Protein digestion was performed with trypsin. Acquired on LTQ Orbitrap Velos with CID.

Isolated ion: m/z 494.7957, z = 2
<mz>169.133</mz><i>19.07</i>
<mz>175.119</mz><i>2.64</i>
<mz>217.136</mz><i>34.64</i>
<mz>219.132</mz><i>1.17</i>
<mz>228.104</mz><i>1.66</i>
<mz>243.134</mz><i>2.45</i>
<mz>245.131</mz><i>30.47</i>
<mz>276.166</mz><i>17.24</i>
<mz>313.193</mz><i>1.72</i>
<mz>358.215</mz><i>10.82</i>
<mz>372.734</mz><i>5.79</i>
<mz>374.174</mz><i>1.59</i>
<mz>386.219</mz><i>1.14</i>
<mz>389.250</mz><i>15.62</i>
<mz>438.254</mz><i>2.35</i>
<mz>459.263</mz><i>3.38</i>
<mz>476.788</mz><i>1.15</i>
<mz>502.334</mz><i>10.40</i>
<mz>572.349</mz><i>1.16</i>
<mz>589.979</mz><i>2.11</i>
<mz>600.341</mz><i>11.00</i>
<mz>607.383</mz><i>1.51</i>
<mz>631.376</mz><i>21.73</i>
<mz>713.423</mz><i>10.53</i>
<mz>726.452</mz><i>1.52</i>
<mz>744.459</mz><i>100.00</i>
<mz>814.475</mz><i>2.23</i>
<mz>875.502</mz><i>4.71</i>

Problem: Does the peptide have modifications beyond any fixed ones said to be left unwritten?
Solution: No.

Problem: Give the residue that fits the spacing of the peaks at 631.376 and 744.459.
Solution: They sit 113.083 apart, and that matches leucine or isoleucine (L/I) (residue mass 113.084).

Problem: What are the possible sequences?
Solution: IMLEILTR (0.99)

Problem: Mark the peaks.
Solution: y1 175.12 | a2 217.14 | int. LE 243.13 | b2 245.13 | y2 276.17 | b3 358.22 | y6^2 372.73 | int. MLE 374.17 | y3 389.25 | y7^2 438.25 | y4 502.33 | a5 572.35 | b5 600.34 | y5 631.38 | b6 713.42 | y6-18 726.45 | y6 744.46 | b7 814.48 | y7 875.50

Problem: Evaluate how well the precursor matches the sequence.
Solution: Computed m/z 494.7966, giving -1.9 ppm error.

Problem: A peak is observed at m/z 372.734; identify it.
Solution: The ion y6^2 accounts for m/z 372.734: the last 6 residues (LEILTR), charge 2+.